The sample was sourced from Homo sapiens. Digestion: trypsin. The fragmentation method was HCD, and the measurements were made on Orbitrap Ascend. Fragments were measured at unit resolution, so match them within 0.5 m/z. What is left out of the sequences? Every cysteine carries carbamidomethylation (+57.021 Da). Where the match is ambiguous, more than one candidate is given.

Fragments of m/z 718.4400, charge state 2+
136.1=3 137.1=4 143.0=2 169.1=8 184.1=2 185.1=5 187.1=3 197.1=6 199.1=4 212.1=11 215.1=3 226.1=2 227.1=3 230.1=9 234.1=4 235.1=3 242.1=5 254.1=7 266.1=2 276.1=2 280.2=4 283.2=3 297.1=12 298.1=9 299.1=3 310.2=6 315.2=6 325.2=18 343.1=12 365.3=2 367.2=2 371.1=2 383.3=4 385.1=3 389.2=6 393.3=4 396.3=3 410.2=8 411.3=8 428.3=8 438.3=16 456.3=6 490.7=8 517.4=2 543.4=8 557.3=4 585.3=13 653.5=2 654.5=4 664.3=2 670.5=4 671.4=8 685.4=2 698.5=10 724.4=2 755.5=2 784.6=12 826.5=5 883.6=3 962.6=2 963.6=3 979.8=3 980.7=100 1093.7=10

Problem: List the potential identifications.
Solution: AGTLLPVIQFLQK(+8)
Estimated confidence: confident

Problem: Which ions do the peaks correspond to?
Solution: 137.1 [y1-H2O], 212.1 [b3-H2O], 230.1 [b3], 283.2 [y2], 315.2 [a4], 325.2 [b4-H2O], 343.1 [b4], 396.3 [y3], 428.3 [a5], 438.3 [b5-H2O], 456.3 [b5], 490.7 [y8++], 543.4 [y4], 653.5 [y5-H2O], 671.4 [y5], 784.6 [y6], 883.6 [y7], 963.6 [y8-NH3], 980.7 [y8], 1093.7 [y9]

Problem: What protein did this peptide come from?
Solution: Periodic tryptophan protein 2 homolog (PWP2, Q15269), residues 838 to 850.

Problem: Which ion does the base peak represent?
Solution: The ion at m/z 980.7 is y8, corresponding to the last 8 residues (PVIQFLQK), charge 1+.

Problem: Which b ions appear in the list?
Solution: b3, b4 and b5.

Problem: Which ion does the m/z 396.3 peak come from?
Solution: The annotation at m/z 396.3 is y3, which stands for the last 3 residues (LQK), charge 1+.